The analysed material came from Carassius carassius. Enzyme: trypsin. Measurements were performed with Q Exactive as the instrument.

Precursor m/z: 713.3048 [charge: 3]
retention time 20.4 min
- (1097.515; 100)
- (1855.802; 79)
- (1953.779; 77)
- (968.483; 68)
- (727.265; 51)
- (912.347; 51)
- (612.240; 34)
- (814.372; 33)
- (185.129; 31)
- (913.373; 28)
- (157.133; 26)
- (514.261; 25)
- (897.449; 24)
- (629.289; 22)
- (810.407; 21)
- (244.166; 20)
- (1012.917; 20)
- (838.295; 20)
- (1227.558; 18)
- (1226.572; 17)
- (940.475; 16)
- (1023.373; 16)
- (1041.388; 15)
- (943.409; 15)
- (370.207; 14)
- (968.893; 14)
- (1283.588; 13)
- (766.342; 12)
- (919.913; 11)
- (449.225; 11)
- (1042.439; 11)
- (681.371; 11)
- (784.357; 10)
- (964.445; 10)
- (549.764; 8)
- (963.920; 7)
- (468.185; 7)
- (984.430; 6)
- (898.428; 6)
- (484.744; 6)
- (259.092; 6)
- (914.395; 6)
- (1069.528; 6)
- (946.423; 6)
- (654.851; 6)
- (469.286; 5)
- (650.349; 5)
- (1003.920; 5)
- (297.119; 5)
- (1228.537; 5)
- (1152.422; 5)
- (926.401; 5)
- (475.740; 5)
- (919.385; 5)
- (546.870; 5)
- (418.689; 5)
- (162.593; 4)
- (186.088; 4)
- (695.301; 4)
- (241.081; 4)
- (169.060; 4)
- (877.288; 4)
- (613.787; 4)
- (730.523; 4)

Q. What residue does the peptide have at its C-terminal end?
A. That is lysine (K).

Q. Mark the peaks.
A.
- 244.17: y2 +PK
- 468.19: y4 +GS[Phospho]
- 612.24: y6 +GS
- 727.27: y7 +D
- 912.35: y9 +GQ
- 1041.39: y10 +E
- 913.37: y17²⁺
- 1953.78: y19 +AG
- 1012.92: y20²⁺ +A
- 185.13: b2 +LA
- 469.29: b5 +AGR
- 681.37: b7 +PD
- 810.41: b8 +E
- 897.45: b9 +S
- 449.23: b9²⁺
- 968.48: b10 +A
- 484.74: b10²⁺
- 1097.52: b11 +E
- 1226.57: b12 +E
- 613.79: b12²⁺
- 1283.59: b13 +G
- 370.21: y4-H3PO4
- 514.26: y6-H3PO4
- 629.29: y7-H3PO4
- 838.30: y8-NH3
- 814.37: y9-H3PO4
- 943.41: y10-H3PO4
- 1023.37: y10-H2O
- 1152.42: y11-H2O
- 1855.80: y19-H3PO4
- 968.89: y19-NH3²⁺
- 963.92: y20-H3PO4²⁺
- 1003.92: y20-H2O²⁺
- 475.74: b10-H2O²⁺
- 157.13: a2
- 1069.53: a11
- 186.09: internal-GQ
- 241.08: internal-EE-H2O
- 259.09: internal-EE

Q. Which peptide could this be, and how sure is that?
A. LAAGRPDESAEEGQDGSGS[Phospho]PK
ID confidence: 99%
Could also be: n/a

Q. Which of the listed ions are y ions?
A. y2, y4, y6, y7, y9, y10, y17, y19 and y20.

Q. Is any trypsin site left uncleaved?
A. None were missed.

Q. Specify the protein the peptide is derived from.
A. Alpha-adducin (LOC113039114, A0A6P6IYI7, Carassius auratus), residues 447 to 467 (not unique: other genes encoding it, 1).